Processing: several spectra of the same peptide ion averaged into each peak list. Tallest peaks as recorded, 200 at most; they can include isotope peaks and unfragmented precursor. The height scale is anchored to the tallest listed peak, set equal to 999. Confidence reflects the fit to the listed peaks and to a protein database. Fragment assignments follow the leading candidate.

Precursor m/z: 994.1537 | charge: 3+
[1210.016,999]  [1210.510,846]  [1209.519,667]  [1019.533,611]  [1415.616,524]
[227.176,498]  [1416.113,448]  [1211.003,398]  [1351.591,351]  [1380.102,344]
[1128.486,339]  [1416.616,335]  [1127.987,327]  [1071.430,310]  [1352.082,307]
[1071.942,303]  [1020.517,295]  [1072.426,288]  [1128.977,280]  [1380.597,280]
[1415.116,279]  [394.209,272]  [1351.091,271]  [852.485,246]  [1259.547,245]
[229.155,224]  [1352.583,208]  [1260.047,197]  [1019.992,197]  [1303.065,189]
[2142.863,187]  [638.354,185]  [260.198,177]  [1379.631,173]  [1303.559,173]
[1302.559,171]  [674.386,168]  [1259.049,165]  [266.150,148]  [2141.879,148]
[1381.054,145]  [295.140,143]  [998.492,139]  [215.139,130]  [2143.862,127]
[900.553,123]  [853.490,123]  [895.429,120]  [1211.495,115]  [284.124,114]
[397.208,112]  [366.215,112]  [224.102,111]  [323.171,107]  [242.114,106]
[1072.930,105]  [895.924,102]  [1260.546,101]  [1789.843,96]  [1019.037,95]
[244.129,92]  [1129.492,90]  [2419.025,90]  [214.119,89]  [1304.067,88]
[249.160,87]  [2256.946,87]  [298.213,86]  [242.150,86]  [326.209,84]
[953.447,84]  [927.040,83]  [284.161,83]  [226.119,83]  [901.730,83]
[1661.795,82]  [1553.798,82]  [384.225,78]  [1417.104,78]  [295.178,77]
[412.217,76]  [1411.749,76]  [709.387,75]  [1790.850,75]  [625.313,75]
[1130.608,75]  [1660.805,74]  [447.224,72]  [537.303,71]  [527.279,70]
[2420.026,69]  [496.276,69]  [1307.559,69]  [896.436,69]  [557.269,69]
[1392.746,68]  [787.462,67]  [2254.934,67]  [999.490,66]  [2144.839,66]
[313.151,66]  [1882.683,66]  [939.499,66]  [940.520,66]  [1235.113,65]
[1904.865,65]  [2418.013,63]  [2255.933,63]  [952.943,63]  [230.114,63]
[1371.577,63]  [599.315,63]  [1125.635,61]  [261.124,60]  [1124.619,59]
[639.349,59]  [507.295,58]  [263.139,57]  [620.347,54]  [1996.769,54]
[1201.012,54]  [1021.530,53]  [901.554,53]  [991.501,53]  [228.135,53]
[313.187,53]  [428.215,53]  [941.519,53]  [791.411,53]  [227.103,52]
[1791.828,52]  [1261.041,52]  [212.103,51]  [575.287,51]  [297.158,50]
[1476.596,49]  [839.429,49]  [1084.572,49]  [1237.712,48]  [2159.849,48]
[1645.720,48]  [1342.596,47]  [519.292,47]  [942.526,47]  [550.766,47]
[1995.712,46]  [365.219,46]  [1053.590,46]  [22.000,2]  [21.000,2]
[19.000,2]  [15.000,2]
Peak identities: 260.198 [y2] | 674.386 [y5] | 787.462 [y6] | 900.553 [y7] | 1791.828 [y15] | 227.176 [b2] | 298.213 [b3] | 901.554 [y7 isotope]
Top candidate: LIAGPSVYIC[Carbamidomethyl]DECVDLCNDIIREEIK, 0.90
PTMs: carbamidomethylation on C10; Theoretical neutral mass: 2979.4392 Da; Intensity explained: 6%; Backbone bonds with an ion: 7 of 25; Protein match: ATP-dependent Clp protease ATP-binding subunit ClpX (clpX, P0A6H1)

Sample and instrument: organism=Escherichia coli. Fragmentation type: HCD.